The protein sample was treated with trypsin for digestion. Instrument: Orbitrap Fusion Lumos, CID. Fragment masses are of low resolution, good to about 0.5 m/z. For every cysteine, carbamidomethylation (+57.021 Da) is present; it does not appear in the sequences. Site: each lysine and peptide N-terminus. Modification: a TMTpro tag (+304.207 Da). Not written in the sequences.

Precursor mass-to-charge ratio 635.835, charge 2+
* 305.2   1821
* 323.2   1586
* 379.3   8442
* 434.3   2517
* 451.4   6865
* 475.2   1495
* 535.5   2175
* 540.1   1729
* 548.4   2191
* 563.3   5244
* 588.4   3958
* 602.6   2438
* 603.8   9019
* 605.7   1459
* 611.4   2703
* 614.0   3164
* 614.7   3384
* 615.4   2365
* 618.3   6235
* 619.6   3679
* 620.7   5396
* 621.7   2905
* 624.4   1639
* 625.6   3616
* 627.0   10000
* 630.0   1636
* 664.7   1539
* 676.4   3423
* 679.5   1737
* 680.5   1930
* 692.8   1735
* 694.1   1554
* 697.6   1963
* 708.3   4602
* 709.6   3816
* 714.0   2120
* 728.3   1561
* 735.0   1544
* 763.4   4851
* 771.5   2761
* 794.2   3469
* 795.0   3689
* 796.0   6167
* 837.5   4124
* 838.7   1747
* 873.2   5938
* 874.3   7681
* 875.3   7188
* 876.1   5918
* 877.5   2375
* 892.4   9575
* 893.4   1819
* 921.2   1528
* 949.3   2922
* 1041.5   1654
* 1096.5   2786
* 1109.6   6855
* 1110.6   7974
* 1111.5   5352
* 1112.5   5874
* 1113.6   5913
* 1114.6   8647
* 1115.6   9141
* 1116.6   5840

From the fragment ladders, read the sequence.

The precursor ion at m/z 635.835 carries charge 2+, so its neutral mass is 1269.655 Da.

With water plus a proton (19.018) as the starting point, the y ladder from the C-terminus reads:
y ion 379.3: +360.3 = an unresolved gap
y ion 708.3: +329.0 = an unresolved gap
y ion 837.5: +129.2 = E
Remainder from the last y ion to MH+: 433.2 = E with the terminal +304.21

The b ions, taken from the N-terminus, build up from a proton (1.007):
b1 434.3: +433.3 = E with the terminal +304.21
b2 563.3: +129.0 = E
b3 676.4: +113.1 = L/I
b4 763.4: +87.0 = S
b5 892.4: +129.0 = E
b6 949.3: +56.9 = G
b7 1096.5: +147.2 = F
Last b -> MH+ - H2O (whole peptide): 156.2 = R

Matched to EELSEGFR, 1269.653 Da calc. The steps do not tell L from I, so the letters chosen there are not shown by the ladders.

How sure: high, 99%
Annotated peaks: y2-NH3 305.2; y3 379.3; b1 434.3; a2 535.5; b2 563.3; precursor-H2O(2+) 627.0; b3 676.4; y6 708.3; b4 763.4; y7 837.5; y7 13C 838.7; b5 892.4; b5 13C 893.4; b6 949.3; b7 1096.5